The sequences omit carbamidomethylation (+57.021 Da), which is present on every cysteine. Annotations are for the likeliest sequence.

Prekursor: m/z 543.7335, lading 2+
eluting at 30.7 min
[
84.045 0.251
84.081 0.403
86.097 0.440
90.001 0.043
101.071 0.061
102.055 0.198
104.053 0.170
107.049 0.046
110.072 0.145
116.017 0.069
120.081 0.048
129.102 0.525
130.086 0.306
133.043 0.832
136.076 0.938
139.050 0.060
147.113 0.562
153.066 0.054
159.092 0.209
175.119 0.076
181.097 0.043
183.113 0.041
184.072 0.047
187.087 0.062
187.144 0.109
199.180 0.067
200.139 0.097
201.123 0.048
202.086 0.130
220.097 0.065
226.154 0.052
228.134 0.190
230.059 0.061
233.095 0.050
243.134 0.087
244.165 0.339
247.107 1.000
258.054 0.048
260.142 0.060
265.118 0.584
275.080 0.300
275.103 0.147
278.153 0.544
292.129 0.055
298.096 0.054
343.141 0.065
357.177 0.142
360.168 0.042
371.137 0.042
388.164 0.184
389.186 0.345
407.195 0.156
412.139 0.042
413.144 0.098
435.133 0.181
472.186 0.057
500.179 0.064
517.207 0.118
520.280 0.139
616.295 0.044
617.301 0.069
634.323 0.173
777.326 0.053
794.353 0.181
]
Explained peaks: 147.113: y1 +K; 278.153: y2 +M; 407.195: y3 +E; 520.280: y4 +L; 634.323: y5 +N; 794.353: y6 +C; 129.102: y1-H2O; 130.086: y1-NH3; 260.142: y2-H2O; 389.186: y3-H2O; 617.301: y5-NH3; 777.326: y6-NH3; 275.103: b2-H2O; 435.133: b3-H2O; 102.055: a1; 265.118: a2; 200.139: NL-CO internal; 228.134: NL internal; 243.134: LE internal; 275.080: CN internal; 357.177: NLE internal; 388.164: CNL internal; 517.207: CNLE internal; 84.045: imm. E-H2O; 84.081: imm. K-NH3; 86.097: imm. L/I; 104.053: imm. M; 133.043: imm. C(cam); 136.076: imm. Y
Top hit: EYCNLEMK (99%)
Mods: only the fixed ones | Elemental formula: C45H71N11O16S2 | Precursor mass error: +0.3 ppm | Cleavages seen: 6 of 7 | From protein: Inactive ribonuclease-like protein 9 (JEQ12_017984, A0A836D054) | Protein's organism: Ovis aries | Stretches of unproven order: E1-Y2

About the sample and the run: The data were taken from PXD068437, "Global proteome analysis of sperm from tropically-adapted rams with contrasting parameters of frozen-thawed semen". Organism of origin: Ovis aries. Experimental condition: strain: hair sheep. Proteins were digested with trypsin. Measurements were performed with Q Exactive Plus as the instrument.